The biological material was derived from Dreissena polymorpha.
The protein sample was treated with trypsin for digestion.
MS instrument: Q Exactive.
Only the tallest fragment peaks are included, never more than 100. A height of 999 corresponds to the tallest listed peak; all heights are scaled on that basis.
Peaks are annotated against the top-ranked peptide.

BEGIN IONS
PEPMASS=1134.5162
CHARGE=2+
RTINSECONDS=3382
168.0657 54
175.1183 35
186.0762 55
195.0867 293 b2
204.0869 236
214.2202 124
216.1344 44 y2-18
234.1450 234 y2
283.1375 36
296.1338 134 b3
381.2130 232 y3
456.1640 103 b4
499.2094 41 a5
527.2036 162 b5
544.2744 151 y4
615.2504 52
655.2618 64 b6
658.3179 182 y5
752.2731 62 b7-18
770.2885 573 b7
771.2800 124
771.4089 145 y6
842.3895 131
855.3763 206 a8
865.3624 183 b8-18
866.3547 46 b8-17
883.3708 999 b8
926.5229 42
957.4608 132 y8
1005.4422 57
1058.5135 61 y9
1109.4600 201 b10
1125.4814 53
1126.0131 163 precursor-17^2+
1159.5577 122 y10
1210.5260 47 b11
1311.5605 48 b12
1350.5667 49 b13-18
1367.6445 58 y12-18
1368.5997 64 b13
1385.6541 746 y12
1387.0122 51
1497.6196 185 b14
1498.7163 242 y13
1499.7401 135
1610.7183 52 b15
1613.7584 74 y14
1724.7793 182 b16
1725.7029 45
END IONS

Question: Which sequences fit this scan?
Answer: HGTC[+57.0215]AQDLPETTGELNYFSK - 99%

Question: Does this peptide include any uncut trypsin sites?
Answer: Missed sites: 0.

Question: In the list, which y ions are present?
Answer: y2, y3, y4, y5, y6, y8, y9, y10, y12, y13 and y14.